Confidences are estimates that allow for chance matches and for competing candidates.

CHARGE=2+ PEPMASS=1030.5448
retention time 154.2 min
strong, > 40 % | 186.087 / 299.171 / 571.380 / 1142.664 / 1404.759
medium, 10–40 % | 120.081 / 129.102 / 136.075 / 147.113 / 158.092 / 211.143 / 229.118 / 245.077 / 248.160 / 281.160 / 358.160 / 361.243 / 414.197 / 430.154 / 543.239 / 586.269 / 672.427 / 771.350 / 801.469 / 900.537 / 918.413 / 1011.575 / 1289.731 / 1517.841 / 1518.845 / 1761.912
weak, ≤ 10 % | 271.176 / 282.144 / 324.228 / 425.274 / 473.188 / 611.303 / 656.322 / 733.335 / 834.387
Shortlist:
#1 NALDELDFLEVETPIITK (confidence 0.99)
PTMs: none
Elemental formula: C93H150N20O32
Monoisotopic mass: 2059.0725 Da
Share of listed intensity explained: 93%
Bonds covered: 14 of 17
Neutral mass: 2059.075 Da
Order taken from the database: N1-A2, L9-E10, P14-I15
Annotated peaks:
120.081  imm. F
129.102  y1-H2O
147.113  y1
158.092  a2
186.087  b2
211.143  int. PI
229.118  int. LD
245.077  int. DE
248.160  y2
271.176  a3
281.160  b3-H2O
282.144  b3-NH3
299.171  b3
324.228  int. PII
358.160  int. LDE
361.243  y3
414.197  b4
425.274  int. TPII
473.188  int. DELD
543.239  b5
571.380  y5
656.322  b6
672.427  y6
771.350  b7
801.469  y7
900.537  y8
918.413  b8
1011.575  y9-H2O
1142.664  y10
1289.731  y11
1404.759  y12
1517.841  y13
1518.845  y13 isotope
1761.912  y15

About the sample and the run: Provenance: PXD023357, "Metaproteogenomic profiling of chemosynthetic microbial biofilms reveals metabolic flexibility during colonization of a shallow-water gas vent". The sample: organism: microbial mat metagenome (Epsilon- and Gammaproteobacteria); material: filamentous microbial biofilm; setting: shallow-water marine gas vent, about 3 m depth; extract: total protein, Laemmli buffer and urea, in-gel trypsin digest; method: label-free nanoLC-MS/MS, C18, Q Exactive HF, data-dependent acquisition. Enzyme: trypsin.